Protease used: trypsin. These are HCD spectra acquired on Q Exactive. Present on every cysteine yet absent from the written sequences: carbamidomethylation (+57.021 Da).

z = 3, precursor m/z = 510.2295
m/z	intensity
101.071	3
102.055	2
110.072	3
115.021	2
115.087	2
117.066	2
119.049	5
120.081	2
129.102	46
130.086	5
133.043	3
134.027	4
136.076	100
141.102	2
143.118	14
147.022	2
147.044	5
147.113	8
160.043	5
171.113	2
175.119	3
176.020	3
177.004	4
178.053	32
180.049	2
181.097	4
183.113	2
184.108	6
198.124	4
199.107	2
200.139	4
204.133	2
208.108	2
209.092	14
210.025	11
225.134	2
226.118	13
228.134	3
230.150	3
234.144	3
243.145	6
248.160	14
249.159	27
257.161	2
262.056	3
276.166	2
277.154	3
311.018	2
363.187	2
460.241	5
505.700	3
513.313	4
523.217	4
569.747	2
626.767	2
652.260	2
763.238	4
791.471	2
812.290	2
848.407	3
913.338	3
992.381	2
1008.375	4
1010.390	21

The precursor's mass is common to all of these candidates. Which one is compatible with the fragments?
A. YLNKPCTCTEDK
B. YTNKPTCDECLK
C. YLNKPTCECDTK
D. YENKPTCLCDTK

C - YLNKPTCECDTK.

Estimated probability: 0.99
Fragment annotation:
147.113: y1
248.160: y2
363.187: y3
523.217: y4
652.260: y5
812.290: y6
913.338: y7
1010.390: y8
505.700: y8 2+
569.747: y9 2+
626.767: y10 2+
277.154: b2
129.102: y1-H2O
130.086: y1-NH3
230.150: y2-H2O
992.381: y8-H2O
249.159: a2
171.113: internal PT-CO
181.097: internal PT-H2O
199.107: internal PT
200.139: internal LN-CO
228.134: internal LN
243.145: internal NK
763.238: internal PTCECD
102.055: immonium E
133.043: immonium C(cam)
136.076: immonium Y